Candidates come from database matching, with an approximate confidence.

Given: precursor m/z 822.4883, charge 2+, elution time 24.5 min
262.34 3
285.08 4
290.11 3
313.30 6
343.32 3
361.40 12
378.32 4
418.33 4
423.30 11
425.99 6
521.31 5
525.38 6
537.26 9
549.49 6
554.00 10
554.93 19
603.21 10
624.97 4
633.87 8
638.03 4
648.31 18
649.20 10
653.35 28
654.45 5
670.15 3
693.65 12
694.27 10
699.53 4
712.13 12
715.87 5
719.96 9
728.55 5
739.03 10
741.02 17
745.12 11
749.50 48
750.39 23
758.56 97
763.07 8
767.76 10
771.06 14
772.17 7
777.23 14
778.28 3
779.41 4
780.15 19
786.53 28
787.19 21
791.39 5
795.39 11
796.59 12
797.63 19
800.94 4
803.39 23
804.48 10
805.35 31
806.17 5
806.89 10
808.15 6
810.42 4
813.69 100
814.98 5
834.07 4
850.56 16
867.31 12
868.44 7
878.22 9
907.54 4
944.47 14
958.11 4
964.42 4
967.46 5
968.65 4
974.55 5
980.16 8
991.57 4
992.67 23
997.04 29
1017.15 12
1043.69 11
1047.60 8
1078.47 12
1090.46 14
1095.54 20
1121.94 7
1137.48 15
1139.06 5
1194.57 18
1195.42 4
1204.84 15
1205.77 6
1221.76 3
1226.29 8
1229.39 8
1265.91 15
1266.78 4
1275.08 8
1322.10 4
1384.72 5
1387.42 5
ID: KLHAVVETLVNHRK (99%)
Mods: none
Calculated monoisotopic mass: 1642.9631 Da
Precursor mass error: -0.6 ppm
Protein: Sorting nexin-1 (SNX1, Q13596)
Position in protein: 325-338
Protein's organism: Homo sapiens
Stretches of unproven order: L2-A4, T8-L9, N11-K14
Annotation: [(554.00, "y4"), (653.35, "y5"), (867.31, "y7"), (1095.54, "y9"), (1194.57, "y10"), (758.56, "y13(2+)"), (648.31, "b6"), (777.23, "b7"), (991.57, "b9"), (1090.46, "b10"), (285.08, "y2-H2O"), (1078.47, "y9-NH3"), (1384.72, "y12-H2O"), (974.55, "b9-NH3"), (521.31, "a5"), (749.50, "b13(2+) or y13-H2O(2+)"), (813.69, "precursor-H2O(2+)"), (654.45, "y5+i"), (778.28, "b7+i"), (868.44, "y7+i"), (1195.42, "y10+i")]

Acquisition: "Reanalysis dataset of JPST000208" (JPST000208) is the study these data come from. Derived from Homo sapiens. Recorded for this sample: material: cultured cells; health: colorectal cancer; mixed cell lines: SW480 (non-metastatic) and SW620 (metastatic). Protein digestion was performed with trypsin. The peptides were measured on LTQ Orbitrap Velos. MS2 resolution: low (0.5 m/z tolerance).